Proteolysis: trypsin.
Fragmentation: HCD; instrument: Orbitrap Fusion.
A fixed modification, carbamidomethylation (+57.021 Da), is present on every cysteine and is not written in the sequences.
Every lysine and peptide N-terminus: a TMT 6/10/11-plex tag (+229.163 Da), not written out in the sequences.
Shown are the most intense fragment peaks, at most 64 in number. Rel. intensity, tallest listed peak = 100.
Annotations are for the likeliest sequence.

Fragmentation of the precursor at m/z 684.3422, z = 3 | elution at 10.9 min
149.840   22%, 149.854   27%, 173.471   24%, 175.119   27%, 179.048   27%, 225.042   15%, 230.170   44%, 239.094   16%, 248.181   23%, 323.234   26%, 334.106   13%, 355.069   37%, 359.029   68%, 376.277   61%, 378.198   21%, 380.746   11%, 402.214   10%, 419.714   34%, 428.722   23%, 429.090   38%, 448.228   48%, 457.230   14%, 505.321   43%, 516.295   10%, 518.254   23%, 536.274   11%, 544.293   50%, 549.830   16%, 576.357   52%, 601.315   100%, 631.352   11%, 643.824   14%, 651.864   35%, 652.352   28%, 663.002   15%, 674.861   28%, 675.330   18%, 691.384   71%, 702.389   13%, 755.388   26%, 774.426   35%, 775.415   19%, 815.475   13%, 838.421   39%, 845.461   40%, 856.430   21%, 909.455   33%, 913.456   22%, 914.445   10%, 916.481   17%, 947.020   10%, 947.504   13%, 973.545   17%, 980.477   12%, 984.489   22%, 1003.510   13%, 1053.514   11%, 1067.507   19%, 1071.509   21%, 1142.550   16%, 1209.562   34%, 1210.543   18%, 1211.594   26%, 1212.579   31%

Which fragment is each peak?
376.277 y1 +K, 505.321 y2 +E, 576.357 y3 +A, 691.384 y4 +D, 838.421 y5 +M[Oxidation], 419.714 y5^2, 909.455 y6 +A, 980.477 y7 +A, 1067.507 y8 +S, 402.214 b2 +GD, 544.293 b4 +AA, 601.315 b5 +G, 755.388 b7 +PG, 856.430 b8 +T, 913.456 b9 +G, 984.489 b10 +A, 1071.509 b11 +S, 1142.550 b12 +A, 845.461 y6-CH4SO, 1053.514 b11-H2O, 516.295 a4, 334.106 int. AM[Oxidation]D, 230.170 intact tag

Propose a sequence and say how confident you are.
GDAAGPGTGASAAM[Oxidation]DAEK - 99%

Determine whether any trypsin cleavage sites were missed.
None were missed.

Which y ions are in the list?
y1, y2, y3, y4, y5, y6, y7 and y8.

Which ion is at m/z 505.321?
The identity of the m/z 505.321 peak is y2: the last 2 residues (EK), charge 1+.